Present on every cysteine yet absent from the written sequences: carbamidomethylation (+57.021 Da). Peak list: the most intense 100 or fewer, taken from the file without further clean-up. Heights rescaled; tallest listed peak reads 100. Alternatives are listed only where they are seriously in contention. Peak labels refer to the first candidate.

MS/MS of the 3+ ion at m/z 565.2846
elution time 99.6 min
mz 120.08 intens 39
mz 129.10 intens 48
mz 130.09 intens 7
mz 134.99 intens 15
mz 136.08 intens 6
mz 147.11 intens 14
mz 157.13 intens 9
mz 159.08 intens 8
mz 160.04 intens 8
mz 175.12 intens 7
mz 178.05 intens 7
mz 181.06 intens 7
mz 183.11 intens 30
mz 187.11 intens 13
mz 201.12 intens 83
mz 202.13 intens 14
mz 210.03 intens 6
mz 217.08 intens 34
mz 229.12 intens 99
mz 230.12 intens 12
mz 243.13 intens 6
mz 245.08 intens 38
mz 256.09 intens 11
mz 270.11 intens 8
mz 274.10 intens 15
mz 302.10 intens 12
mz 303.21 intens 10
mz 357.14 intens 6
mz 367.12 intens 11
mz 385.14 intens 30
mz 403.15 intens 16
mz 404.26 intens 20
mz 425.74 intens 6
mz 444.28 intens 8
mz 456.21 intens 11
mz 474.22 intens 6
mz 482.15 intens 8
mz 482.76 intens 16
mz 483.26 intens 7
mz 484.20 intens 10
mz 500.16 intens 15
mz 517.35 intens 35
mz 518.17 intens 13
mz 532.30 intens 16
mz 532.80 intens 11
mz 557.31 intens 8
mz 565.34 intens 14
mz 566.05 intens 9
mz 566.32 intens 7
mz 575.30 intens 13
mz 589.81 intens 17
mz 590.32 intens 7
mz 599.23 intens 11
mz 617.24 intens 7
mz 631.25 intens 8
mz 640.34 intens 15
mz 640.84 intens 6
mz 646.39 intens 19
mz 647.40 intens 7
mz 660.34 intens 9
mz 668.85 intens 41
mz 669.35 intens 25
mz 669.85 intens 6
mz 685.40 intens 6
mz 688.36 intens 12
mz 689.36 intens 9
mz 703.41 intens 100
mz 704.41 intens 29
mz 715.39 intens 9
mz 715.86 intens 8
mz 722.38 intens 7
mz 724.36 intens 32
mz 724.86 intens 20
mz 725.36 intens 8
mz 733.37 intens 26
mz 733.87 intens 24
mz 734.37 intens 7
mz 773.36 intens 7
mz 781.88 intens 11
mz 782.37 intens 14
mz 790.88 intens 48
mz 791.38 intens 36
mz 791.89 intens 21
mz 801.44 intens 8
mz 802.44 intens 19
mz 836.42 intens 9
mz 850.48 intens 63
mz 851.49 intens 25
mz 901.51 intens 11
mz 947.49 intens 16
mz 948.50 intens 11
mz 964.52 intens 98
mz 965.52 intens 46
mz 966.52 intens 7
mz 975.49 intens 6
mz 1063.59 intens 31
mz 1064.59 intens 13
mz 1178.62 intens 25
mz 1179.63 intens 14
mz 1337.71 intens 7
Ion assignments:
y1 +K: 147.11
y2 +R: 303.21
y3 +T: 404.26
y4 +L: 517.35
y5 +E: 646.39
y6 +G: 703.41
y7 +F: 850.48
y7^2: 425.74
y8 +N: 964.52
y8^2: 482.76
y9 +V: 1063.59
y9^2: 532.30
y10 +D: 1178.62
y10^2: 589.81
y11^2 +T: 640.34
y12^2 +G: 668.85
y13^2 +E: 733.37
y14^2 +D: 790.88
b2 +ID: 229.12
b6: 631.25
y1-H2O: 129.10
y1-NH3: 130.09
y6-H2O: 685.40
y8-NH3: 947.49
y12-NH3^2: 660.34
y13-H2O^2: 724.36
y14-H2O^2: 781.88
y14-NH3^2: 782.37
a2: 201.12
internal-GT: 159.08
internal-TD: 217.08
internal-EL: 243.13
internal-DE: 245.08
internal-GTD-H2O: 256.09
internal-GTD: 274.10
internal-DEG: 302.10
internal-DEGT: 403.15
F immonium: 120.08
a2+i: 202.13
b2+i: 230.12
y8^2+i: 483.26
y9^2+i: 532.80
y10^2+i: 590.32
y11^2+i: 640.84
y5+i: 647.40
y12^2+i: 669.35
y12^2+2i: 669.85
y6+i: 704.41
y13-H2O^2+i: 724.86
y13-H2O^2+2i: 725.36
y13^2+i: 733.87
y13^2+2i: 734.37
y14^2+i: 791.38
y14^2+2i: 791.89
y7+i: 851.49
y8-NH3+i: 948.50
y8+i: 965.52
y8+2i: 966.52
y9+i: 1064.59
Peptide call: IDEGTDVNFGELTRK
Conf.: confident, 99%
Could also be: -
Mods: none; Theoretical neutral mass: 1692.8319 Da; Share of listed intensity explained: 77%; From protein: Probable malate:quinone oxidoreductase 2 (mqo2, P65424); Protein positions: 176-190; Species: Staphylococcus aureus; Measured neutral mass: 1692.832 Da; Residues whose order the peaks leave open: none

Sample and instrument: The sample derives from Staphylococcus aureus. Conditions of this sample: material: cytoplasmic proteins; method: label-free nanoLC-MS/MS. The sample was digested using trypsin.